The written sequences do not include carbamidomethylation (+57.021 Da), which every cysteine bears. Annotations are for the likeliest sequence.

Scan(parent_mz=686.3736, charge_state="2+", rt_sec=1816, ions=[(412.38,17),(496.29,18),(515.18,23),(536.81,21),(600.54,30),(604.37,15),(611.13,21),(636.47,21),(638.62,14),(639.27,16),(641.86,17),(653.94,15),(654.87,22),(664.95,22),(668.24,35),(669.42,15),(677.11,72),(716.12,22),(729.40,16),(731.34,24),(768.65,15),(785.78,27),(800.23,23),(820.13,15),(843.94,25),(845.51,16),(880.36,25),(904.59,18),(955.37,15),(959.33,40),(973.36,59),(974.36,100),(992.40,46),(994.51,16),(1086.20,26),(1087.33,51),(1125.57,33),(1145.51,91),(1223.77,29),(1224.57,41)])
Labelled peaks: 716.12 [y6]; 959.33 [y8]; 1145.51 [y10]; 639.27 [b6-NH3]; 677.11 [parent-H2O 2+]
Peptide call: ILGEENVEVLEK (90%)
Calculated monoisotopic mass: 1370.7293 Da
Mass error: +2.4 ppm
Share of listed intensity explained: 21%
Cleavages seen: 3 of 11
Precursor neutral mass: 1370.733 Da
Order not shown by the fragments: G3-E4, E5-N6, V7-K12

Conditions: Taxonomy: Trichococcus patagoniensis. Experimental condition: strain: DSM 18806T; material: cells; treatment: growth at 30 °C; extract: French press lysate, in-gel tryptic digest; fraction: gel slice c. The proteins underwent trypsin digestion. Run on LTQ Orbitrap, fragmented with CID. Low-resolution MS/MS; allow 0.5 m/z on fragment masses.